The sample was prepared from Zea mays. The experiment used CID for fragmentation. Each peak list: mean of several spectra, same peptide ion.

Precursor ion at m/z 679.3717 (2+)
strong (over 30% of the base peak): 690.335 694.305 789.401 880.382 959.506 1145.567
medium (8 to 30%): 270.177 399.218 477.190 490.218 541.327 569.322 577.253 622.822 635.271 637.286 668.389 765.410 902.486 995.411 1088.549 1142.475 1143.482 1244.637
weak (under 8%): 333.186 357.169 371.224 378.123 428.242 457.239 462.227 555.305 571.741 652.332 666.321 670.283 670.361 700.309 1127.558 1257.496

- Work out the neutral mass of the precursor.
  A neutral mass of 1356.729 Da follows from (m/z − 1.00728) × 2.

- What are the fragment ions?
  b3 = 270.177, y2 = 333.186, internal GEGL = 357.169, a4 = 371.224, b4 = 399.218, y3 = 462.227, a6 = 541.327, b6 = 569.322, y4 = 577.253, y11²⁺ = 622.822, b7 = 668.389, precursor-H2O²⁺ = 670.361, y5 = 690.335, y6 = 789.401, y7 = 902.486, y8 = 959.506, y9 = 1088.549, y10-H2O = 1127.558, y10 = 1145.567, y11 = 1244.637

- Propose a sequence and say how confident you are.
  IVGEGLVIDEWK - 0.99

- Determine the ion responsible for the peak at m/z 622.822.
  Peak at m/z 622.822, assigned y11²⁺: the last 11 residues (VGEGLVIDEWK), charge 2+.

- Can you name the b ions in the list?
  b3, b4, b6 and b7.

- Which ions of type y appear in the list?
  y2, y3, y4, y5, y6, y7, y8, y9, y10 and y11.